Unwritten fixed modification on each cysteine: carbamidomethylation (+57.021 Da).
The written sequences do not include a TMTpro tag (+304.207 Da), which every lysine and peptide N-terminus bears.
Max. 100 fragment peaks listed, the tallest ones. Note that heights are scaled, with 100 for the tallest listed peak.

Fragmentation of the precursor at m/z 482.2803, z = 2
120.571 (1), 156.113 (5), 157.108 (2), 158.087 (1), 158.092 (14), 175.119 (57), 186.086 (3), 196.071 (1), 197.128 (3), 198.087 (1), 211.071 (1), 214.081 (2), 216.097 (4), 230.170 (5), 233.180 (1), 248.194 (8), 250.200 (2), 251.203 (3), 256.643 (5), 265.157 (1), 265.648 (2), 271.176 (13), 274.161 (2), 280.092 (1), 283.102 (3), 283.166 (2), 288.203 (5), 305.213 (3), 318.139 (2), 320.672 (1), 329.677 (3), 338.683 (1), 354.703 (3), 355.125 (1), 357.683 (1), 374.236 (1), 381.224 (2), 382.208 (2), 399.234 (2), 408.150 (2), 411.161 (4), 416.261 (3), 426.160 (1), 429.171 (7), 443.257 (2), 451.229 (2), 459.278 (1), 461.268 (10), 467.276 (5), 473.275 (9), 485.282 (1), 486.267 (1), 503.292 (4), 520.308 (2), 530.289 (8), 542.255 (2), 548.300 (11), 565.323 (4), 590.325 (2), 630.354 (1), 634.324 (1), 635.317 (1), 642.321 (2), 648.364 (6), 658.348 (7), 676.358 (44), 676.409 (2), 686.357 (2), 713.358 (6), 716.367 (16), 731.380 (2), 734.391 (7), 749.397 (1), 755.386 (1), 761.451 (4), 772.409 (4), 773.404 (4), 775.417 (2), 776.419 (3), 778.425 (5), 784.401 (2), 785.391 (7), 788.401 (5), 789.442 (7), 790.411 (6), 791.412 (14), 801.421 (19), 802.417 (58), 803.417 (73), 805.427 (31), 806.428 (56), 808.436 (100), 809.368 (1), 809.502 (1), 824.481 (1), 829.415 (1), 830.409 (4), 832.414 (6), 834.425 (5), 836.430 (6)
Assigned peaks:
- y1-18, 157.108
- y1-17, 158.092
- y1, 175.119
- int SGA-18, 198.087
- int SGA, 216.097
- y2-17, 271.176
- y2, 288.203
- cleaved tag, 305.213
- b1, 374.236
- y4-17, 399.234
- y4, 416.261
- b2-18, 443.257
- b2, 461.268
- parent-18^2, 473.275
- y5-18, 485.282
- y5-17, 486.267
- y5, 503.292
- a3, 520.308
- b3-18, 530.289
- b3, 548.300
- y6, 590.325
- a5, 648.364
- b5-18, 658.348
- b5, 676.358
- a6, 761.451
- b6, 789.442
Proposed sequence: S(-h2o)SSGALR
ID confidence: very likely, 85%
Other candidates: another sequence or form - long shot, 15%
Mods: dehydration on S1
Molecular formula: C34[13C]7H71N11[15N]2O13
Error: -1.0 ppm
Cleavages seen: 5 of 6
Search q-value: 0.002
From protein: DNA (cytosine-5)-methyltransferase 1 (DNMT1, P26358)
Organism: Homo sapiens
Measured neutral mass: 962.546 Da
Order not fixed by the main ion series: G4-A5

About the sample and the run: Material from Homo sapiens was analysed. Recorded for this sample: run type: fraction series; extract: Fe-NTA phosphopeptide enrichment; fraction: 19. Digestion enzyme: trypsin. The instrument in this experiment was Orbitrap Ascend; ions were fragmented by HCD.